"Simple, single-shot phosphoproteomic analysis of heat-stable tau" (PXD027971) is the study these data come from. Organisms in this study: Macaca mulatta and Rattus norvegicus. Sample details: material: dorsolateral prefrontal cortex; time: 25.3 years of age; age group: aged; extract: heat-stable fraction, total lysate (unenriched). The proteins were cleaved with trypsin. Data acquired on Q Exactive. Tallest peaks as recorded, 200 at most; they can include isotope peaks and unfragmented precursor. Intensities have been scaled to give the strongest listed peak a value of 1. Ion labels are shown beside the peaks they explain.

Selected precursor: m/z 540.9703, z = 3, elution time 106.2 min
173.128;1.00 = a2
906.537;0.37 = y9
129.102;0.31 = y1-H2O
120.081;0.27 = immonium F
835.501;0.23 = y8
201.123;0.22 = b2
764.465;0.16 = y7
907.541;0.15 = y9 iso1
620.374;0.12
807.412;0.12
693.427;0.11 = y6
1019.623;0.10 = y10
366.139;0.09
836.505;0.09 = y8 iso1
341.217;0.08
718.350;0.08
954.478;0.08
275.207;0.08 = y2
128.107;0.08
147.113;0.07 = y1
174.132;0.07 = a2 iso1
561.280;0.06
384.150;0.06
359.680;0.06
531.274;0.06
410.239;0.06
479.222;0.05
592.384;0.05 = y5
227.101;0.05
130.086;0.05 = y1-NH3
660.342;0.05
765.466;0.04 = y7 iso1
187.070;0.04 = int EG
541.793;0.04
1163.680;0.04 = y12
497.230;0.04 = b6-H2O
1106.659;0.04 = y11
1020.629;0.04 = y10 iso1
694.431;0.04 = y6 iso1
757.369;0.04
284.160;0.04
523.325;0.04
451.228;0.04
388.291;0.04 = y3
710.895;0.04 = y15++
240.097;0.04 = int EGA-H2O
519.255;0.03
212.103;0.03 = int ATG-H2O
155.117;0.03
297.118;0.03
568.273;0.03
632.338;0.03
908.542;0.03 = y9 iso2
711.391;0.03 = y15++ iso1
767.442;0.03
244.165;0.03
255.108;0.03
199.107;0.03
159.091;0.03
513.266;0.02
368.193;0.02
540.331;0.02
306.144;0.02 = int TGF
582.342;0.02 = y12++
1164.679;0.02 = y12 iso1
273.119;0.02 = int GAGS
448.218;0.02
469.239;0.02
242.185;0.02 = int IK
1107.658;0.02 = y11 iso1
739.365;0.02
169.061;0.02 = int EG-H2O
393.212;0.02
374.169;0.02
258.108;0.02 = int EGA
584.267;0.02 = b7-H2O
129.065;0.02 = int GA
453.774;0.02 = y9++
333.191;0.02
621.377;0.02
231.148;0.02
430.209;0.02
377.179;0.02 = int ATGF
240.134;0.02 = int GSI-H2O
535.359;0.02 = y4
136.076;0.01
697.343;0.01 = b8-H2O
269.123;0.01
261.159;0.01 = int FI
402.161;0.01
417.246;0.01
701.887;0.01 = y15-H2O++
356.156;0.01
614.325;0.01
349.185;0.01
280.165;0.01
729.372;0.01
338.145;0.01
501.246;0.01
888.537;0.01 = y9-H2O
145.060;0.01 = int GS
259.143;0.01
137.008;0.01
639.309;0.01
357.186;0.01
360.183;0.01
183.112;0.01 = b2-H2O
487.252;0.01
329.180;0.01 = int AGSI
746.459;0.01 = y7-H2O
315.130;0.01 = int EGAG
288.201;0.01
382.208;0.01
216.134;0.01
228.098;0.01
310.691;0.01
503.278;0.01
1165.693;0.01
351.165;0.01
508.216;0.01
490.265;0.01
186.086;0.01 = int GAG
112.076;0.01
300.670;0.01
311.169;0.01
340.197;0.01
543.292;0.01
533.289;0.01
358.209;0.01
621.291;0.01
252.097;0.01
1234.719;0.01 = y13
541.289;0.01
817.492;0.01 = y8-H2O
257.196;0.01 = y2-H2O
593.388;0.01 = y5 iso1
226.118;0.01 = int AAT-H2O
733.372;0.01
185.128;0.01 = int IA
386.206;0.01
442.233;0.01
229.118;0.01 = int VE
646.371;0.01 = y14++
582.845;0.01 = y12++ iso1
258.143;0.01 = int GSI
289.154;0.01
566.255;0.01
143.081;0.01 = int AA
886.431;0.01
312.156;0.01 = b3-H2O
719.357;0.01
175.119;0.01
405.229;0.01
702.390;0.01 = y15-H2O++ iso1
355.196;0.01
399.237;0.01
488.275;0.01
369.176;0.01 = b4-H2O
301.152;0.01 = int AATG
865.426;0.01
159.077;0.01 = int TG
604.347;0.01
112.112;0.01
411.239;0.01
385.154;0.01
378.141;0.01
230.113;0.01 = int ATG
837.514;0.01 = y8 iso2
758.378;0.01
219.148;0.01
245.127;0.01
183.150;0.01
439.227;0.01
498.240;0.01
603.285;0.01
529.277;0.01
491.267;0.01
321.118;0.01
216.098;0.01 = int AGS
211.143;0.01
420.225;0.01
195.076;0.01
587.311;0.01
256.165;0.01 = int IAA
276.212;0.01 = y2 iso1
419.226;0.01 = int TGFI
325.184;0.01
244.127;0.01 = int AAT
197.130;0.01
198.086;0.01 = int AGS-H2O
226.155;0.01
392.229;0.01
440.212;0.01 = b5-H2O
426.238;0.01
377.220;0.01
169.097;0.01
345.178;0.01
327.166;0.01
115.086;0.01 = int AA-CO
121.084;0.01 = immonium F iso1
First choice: TVEGAGSIAAATGFIKK (0.99)
Chemical formula: C72H121N19O23
Calculated monoisotopic mass: 1619.8883 Da
Mass error: +0.5 ppm
Matched intensity: 64%
Bonds covered: 15 of 16
Species: Macaca mulatta
Residues the ladder does not order: T1-V2